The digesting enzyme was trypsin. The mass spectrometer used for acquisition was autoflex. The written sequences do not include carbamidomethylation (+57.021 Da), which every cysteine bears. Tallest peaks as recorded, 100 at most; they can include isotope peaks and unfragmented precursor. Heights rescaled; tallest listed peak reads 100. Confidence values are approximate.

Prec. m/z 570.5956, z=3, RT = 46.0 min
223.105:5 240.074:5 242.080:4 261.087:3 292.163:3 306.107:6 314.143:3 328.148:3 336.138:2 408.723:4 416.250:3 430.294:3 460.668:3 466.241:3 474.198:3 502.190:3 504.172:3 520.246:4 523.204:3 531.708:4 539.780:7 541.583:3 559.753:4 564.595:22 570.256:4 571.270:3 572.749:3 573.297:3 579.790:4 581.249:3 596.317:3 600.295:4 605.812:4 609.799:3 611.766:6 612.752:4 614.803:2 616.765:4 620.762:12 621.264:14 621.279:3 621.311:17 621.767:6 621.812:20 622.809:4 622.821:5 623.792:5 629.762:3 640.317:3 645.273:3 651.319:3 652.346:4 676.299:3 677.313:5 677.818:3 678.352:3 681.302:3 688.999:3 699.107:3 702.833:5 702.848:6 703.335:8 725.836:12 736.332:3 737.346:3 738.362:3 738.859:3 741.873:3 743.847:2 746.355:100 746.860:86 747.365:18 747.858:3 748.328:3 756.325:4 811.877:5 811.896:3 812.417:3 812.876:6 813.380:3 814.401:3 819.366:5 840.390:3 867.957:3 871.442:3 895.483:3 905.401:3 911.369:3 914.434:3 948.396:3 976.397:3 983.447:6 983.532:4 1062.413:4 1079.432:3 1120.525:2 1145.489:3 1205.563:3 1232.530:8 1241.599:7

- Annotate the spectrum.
    430.294 y4
  408.723 y7++
  466.241 y8++
  539.780 y9++
  1241.599 y10
  621.311 y10++
  702.848 y11++
  746.355 y12++
  811.877 y13++
  541.583 y13+++
  306.107 b3
  737.346 y12-H2O++
  564.595 parent-H2O+++
  474.198 internal-YYF
  502.190 internal-DRDD
  621.812 y10++ 13C
  746.860 y12++ 13C
  747.365 y12++ 13C2

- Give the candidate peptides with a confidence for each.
  SMSYYFDRDDVALK (almost certain)